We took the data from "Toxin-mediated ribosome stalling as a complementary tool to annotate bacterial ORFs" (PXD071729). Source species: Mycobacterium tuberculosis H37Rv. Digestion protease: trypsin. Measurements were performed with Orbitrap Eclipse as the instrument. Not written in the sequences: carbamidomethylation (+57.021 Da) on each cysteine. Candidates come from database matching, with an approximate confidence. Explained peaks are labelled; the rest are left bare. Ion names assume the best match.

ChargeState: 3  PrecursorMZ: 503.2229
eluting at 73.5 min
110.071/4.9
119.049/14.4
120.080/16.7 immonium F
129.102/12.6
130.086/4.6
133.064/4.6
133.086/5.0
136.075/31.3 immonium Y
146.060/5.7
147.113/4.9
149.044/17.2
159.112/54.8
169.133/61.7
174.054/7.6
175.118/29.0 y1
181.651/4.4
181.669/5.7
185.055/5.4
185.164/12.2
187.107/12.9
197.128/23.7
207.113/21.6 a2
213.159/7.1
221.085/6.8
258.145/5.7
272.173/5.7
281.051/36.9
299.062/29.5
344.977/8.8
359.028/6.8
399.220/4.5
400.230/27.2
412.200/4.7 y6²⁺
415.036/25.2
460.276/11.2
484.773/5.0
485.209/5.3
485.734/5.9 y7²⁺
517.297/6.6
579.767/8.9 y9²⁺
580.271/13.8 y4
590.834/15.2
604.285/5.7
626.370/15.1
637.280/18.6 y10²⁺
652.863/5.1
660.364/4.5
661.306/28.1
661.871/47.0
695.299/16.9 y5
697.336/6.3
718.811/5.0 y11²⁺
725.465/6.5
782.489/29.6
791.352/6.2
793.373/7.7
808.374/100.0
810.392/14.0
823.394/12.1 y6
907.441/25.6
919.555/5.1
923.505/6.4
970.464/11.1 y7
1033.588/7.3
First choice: AYDGMFKDEFER
Certainty: firm, 99%
Runners-up: -
Formula: C67H94N16O22S; Calculated monoisotopic mass: 1506.6449 Da; Precursor mass error: +1.3 ppm; Intensity explained: 20%; Source protein: Isocitrate dehydrogenase [NADP] 1 (icd-1, P9WKL1); Location: 221-232
Another precursor seems to contribute: SVAAFGGHGVLIPQR, charge 3, m/z 503.62; its peaks: b2 187.107; b3 258.145; y3 400.230; y6 725.465; y7 782.489; y10 1033.588